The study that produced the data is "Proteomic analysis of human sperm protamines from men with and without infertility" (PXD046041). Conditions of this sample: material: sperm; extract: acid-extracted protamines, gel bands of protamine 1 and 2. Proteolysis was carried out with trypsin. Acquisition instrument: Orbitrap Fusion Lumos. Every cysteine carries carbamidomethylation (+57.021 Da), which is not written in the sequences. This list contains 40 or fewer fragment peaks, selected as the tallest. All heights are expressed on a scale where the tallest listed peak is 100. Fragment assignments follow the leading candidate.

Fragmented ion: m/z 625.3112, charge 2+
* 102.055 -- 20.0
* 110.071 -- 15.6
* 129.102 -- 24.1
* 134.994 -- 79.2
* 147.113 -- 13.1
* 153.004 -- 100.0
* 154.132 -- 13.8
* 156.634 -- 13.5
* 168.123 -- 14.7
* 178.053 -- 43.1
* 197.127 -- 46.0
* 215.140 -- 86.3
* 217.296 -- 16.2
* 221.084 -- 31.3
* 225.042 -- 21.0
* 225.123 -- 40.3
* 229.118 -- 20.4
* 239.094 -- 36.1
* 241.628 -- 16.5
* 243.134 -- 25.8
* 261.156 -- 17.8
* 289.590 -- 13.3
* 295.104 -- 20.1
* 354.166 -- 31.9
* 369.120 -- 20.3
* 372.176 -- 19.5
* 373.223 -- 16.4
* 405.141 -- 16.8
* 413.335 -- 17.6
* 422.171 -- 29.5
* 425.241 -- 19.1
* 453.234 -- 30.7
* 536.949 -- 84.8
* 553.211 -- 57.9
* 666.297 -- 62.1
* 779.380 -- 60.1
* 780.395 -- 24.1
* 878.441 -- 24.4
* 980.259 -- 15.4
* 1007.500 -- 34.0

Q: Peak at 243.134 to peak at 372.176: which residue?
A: It works out to 129.042, which fits glutamate (E) (residue mass 129.043).

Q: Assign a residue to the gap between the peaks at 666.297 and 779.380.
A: Gap 113.083: leucine or isoleucine (L/I), residue mass 113.084.

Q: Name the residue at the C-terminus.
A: K (lysine).

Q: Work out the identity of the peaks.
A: 147.113 -> y1 +K, 422.171 -> y3 +CN(deam), 553.211 -> y4 +M, 666.297 -> y5 +L, 779.380 -> y6 +L, 878.441 -> y7 +V, 1007.500 -> y8 +E, 243.134 -> b2 +EL, 372.176 -> b3 +E, 129.102 -> y1-H2O, 405.141 -> y3-NH3, 225.123 -> b2-H2O, 354.166 -> b3-H2O, 453.234 -> b4-H2O, 102.055 -> a1, 215.140 -> a2, 229.118 -> EV internal

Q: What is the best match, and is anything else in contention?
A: ELEVLLMCN(deam)K (99%)

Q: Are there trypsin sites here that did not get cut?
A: No, none.